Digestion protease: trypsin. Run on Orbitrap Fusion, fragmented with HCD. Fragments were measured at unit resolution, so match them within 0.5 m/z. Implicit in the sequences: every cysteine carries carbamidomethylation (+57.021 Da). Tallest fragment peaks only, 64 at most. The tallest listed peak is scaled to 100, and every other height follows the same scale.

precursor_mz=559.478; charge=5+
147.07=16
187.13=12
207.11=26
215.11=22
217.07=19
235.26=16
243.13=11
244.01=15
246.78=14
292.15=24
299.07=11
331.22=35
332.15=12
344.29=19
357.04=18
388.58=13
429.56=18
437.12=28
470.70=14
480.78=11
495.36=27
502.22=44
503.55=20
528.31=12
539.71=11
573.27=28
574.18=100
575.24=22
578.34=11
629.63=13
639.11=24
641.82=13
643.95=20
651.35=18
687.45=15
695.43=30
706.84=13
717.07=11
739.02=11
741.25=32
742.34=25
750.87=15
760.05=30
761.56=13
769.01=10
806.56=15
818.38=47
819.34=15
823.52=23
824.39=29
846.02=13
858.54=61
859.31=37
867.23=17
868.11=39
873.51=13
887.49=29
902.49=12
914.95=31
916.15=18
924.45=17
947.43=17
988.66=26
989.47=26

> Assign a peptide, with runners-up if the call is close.
AYGVAGHRHTPEIEQSIEMIGGEPSK, probability 99%

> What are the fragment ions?
y1: 147.07
a2: 207.11
b2-H2O or y2-NH3: 217.07
b2: 235.26
b3: 292.15
y3: 331.22
y7++: 344.29
y6: 574.18
y6 isotope: 575.24
y7: 687.45
b13++: 695.43
b14++ or b21+++: 760.05
y8: 818.38
y8 isotope: 819.34
y15++ or b15++: 824.39
b16-H2O++: 858.54
b17-H2O++: 914.95
y9: 947.43
b18++: 988.66

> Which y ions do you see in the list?
y1, y3, y6, y7, y8 and y9.